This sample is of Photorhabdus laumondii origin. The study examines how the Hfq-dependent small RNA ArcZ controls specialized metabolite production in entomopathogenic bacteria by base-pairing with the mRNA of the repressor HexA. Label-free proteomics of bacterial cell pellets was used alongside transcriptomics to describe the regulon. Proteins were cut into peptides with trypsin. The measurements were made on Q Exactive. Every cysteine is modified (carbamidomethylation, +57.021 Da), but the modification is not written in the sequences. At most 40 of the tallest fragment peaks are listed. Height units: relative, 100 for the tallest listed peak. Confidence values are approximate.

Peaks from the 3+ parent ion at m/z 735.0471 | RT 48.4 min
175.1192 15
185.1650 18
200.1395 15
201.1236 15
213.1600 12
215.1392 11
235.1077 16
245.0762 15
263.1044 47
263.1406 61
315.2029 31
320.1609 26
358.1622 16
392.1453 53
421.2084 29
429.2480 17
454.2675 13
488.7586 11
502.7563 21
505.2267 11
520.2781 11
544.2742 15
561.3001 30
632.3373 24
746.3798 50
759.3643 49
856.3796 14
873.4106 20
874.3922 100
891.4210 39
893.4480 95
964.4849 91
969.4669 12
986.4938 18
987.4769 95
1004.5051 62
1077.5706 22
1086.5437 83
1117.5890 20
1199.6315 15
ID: EADKLGYNLIVLDSQDNPAK (confidence 90%)
PTMs: none | Formula: C96H155N25O34 | Precursor error: +1.2 ppm | Explained intensity: 51% | Bond coverage: 9 of 19 | Taxon: Photorhabdus laumondii
Identified fragments:
mz,ion
185.1650,internal IV-CO
200.1395,y2-H2O+
201.1236,y2-NH3+
213.1600,internal IV
315.2029,y3+
429.2480,y4+
502.7563,b9++
544.2742,y5+
759.3643,y7+
856.3796,y8-H2O+
873.4106,b8-H2O+
874.3922,y8+
891.4210,b8+
969.4669,y9-H2O+
986.4938,b9-H2O+
987.4769,y9+
1004.5051,b9+
1086.5437,y10+
1117.5890,b10+
1199.6315,y11+